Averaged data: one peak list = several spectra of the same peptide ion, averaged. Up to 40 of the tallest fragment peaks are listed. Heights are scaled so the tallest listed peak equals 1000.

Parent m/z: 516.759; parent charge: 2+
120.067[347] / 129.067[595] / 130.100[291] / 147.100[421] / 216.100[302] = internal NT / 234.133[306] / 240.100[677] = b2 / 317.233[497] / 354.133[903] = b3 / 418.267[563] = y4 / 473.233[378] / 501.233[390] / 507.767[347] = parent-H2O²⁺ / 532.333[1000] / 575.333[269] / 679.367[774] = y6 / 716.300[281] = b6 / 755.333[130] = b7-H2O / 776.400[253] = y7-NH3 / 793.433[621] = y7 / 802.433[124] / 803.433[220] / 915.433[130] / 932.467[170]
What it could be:
#1 Q[-17.0265]QNFNTGIK [99%]
Molecular formula: C45H69N13O15
Monoisotopic mass: 1031.5036 Da
Bonds covered: 4 of 8
Organism: Rattus norvegicus
Order not fixed by the main ion series: Q1-Q2, F4-N5, G7-K9

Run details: Material from Rattus norvegicus was analysed. Acquired with CID fragmentation.